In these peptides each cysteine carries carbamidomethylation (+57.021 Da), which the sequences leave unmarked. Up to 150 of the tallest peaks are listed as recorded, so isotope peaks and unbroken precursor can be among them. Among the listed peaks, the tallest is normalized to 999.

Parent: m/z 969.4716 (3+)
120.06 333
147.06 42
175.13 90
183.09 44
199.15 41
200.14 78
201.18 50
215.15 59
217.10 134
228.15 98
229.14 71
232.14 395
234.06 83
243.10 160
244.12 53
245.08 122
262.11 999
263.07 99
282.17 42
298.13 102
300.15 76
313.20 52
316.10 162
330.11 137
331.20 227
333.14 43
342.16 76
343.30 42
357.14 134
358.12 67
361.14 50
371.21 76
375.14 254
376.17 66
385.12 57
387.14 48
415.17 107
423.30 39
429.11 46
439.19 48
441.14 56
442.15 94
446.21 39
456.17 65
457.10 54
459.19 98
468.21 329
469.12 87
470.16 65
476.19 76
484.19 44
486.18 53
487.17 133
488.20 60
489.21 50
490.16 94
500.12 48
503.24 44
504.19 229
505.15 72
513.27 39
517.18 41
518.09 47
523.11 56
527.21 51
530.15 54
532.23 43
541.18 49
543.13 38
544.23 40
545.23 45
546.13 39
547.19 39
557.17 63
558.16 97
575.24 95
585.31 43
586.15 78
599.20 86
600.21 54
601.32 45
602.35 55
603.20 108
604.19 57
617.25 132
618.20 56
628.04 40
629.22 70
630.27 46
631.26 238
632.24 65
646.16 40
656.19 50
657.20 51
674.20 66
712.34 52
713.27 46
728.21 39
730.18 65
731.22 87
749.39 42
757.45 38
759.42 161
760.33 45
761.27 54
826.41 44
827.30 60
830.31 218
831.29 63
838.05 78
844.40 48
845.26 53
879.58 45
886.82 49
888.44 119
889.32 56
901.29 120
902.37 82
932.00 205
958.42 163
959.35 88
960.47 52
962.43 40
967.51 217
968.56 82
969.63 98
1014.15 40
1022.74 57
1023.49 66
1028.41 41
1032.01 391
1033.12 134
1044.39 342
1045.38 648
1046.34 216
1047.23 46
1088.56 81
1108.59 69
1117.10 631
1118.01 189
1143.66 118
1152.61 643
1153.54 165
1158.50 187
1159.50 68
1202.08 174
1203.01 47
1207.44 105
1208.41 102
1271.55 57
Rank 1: FNIEVAGIEASTCQDLLSQAQYHVGR
Match probability: 0.99
Mods: only the fixed ones; Formula: C125H196N36O42S; Calculated monoisotopic mass: 2905.4029 Da; Share of listed intensity explained: 57%; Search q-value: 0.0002; Protein: Ctr9, isoform A (Ctr9, Q7K0X3); Residues: 805-830; Species: Drosophila melanogaster; Order taken from the database: F1-N2, E9-A10, T12-D15
Peaks accounted for: imm. F (120.06); y1 (175.13); y2 (232.14); a2 (234.06); b2-NH3 (245.08); b2 (262.11); y5^2 (316.10); y3 (331.20); b3-H2O (357.14); b3 (375.14); b3 isotope (376.17); y4 (468.21); y4 isotope (469.12); b4-H2O (486.18); b4-NH3 or b9^2 (487.17); b4 (504.19); b4 isotope (505.15); a5 (575.24); b5 (603.20); b5 isotope (604.19); y5 (631.26); y5 isotope (632.24); b6 (674.20); b7 (731.22); y6 (759.42); y6 isotope (760.33); b8-H2O (826.41); y7 (830.31); y7 isotope (831.29); b8 (844.40); y15^2 (888.44); y16^2 (932.00); y8 (958.42); y8 isotope (959.35); y18^2 (1032.01); b10 (1044.39); y9 (1045.38); y9 isotope (1046.34); y19^2 (1088.56); y20^2 (1117.10); y21-H2O^2 (1143.66); y21^2 (1152.61); y10 (1158.50); y10 isotope (1159.50); y22^2 (1202.08); y11 (1271.55)

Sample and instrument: The study covers Drosophila melanogaster and Homo sapiens. The sample was digested using trypsin. Recorded on Orbitrap Fusion. Low-resolution MS/MS; allow 0.5 m/z on fragment masses.